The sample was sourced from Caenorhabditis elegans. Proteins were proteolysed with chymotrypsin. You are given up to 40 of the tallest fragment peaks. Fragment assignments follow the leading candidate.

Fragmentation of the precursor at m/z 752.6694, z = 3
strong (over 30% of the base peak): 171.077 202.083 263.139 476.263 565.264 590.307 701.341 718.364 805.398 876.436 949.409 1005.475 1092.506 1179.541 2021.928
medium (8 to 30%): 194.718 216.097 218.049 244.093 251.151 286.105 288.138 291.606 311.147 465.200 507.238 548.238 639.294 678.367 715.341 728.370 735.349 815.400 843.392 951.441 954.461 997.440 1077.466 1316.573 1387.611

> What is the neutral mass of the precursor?
2254.986 Da, where the mass equals 3 times (m/z − 1.00728).

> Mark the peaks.
263.139: y2
476.263: y4
590.307: y5
718.364: y6
805.398: y7
876.436: y8
1005.475: y9
1092.506: y10
1179.541: y11
2021.928: y18
949.409: b8
1077.466: b9
997.440: b18 2+
701.341: y6-NH3
171.077: b2-CH4SO
286.105: b3-CH4SO
1316.573: b12-CH4SO
1387.611: b13-CH4SO
216.097: int(QS)
244.093: int(NE)

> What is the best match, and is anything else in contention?
SM[Oxidation]DSLRNEQSSEASQNGRPF
Probability: 0.99
Lower-ranked matches: n/a

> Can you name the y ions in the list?
y2, y4, y5, y6, y7, y8, y9, y10, y11 and y18.

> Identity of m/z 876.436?
m/z 876.436 is assigned as y8, that is, the last 8 residues (ASQNGRPF), charge 1+.

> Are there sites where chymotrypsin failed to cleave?
1 found, after L5.